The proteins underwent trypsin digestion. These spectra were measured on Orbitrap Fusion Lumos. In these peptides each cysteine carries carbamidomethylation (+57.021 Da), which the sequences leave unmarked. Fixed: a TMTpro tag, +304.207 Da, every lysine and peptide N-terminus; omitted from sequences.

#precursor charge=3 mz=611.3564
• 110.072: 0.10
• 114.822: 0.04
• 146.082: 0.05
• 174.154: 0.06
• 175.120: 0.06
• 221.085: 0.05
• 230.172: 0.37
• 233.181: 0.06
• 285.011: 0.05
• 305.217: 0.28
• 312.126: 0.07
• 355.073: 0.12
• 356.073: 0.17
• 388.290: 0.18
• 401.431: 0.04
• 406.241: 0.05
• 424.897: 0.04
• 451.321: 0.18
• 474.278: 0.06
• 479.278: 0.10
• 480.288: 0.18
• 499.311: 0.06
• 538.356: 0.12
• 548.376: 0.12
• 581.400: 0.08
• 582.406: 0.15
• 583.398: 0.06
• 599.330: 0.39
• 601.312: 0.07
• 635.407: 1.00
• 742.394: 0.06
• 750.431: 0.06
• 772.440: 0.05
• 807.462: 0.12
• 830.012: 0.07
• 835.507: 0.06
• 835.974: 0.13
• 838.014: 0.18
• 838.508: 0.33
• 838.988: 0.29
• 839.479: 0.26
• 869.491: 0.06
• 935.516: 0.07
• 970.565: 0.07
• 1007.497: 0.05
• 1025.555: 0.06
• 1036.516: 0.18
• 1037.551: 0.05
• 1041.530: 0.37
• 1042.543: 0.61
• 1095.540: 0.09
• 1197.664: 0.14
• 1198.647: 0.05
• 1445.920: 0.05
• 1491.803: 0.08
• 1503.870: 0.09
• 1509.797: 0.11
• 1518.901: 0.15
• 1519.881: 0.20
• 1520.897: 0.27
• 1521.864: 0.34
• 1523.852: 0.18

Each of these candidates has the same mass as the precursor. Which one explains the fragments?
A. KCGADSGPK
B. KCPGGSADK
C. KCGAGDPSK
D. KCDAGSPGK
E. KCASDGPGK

It is C, KCGAGDPSK.

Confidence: 99%
Interpreted peaks:
451.32 → y1
538.36 → y2
635.41 → y3
750.43 → y4
807.46 → y5
935.52 → y7
1095.54 → y8
1197.66 → b6
599.33 → b6^2+
305.22 → cleaved tag